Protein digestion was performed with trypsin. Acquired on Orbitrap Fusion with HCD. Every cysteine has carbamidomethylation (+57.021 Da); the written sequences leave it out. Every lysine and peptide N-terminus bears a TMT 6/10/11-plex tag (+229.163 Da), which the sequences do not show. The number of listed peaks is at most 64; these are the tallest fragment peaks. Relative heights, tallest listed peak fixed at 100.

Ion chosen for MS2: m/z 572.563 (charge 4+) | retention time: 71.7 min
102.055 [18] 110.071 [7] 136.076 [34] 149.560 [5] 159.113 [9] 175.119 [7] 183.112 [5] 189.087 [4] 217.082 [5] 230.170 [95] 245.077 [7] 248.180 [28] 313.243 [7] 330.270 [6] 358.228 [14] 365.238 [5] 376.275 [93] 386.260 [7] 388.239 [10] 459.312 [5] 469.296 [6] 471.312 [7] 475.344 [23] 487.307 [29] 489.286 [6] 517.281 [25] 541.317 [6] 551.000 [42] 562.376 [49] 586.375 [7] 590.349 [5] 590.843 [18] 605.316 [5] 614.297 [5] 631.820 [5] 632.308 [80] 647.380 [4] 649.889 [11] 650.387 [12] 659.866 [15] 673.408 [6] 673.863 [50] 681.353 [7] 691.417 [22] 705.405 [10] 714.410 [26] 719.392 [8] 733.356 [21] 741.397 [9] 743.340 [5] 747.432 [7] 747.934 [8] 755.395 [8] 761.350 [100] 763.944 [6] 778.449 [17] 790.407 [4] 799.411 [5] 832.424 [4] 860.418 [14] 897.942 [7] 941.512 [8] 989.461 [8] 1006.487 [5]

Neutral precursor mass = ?
2286.223 Da [(m/z − 1.00728) × 4].

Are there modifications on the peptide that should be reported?
The answer is no.

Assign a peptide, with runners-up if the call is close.
GTEDEVEKYSESVK
Assignment confidence: 0.99

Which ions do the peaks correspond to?
102.06 imm E | 136.08 imm Y | 189.09 SE-CO internal | 217.08 SE internal | 230.17 intact tag | 245.08 ED internal | 376.28 y1 | 388.24 b2 | 459.31 EK-CO internal | 469.30 EK-H2O internal | 475.34 y2 | 487.31 EK internal | 489.29 a3 | 517.28 b3 | 562.38 y3 | 586.38 VEK internal | 614.30 b4-H2O | 632.31 b4 | 649.89 y7^2+ | 650.39 y7^2+ 13C | 673.41 y4-H2O | 673.86 b8^2+ | 691.42 y4 | 705.41 y8-H2O^2+ | 714.41 y8^2+ | 733.36 a5 | 743.34 b5-H2O | 755.40 b9^2+ | 761.35 b5 | 763.94 y9^2+ | 778.45 y5 | 832.42 a6 | 860.42 b6 | 897.94 b12-H2O^2+ | 941.51 y6 | 989.46 b7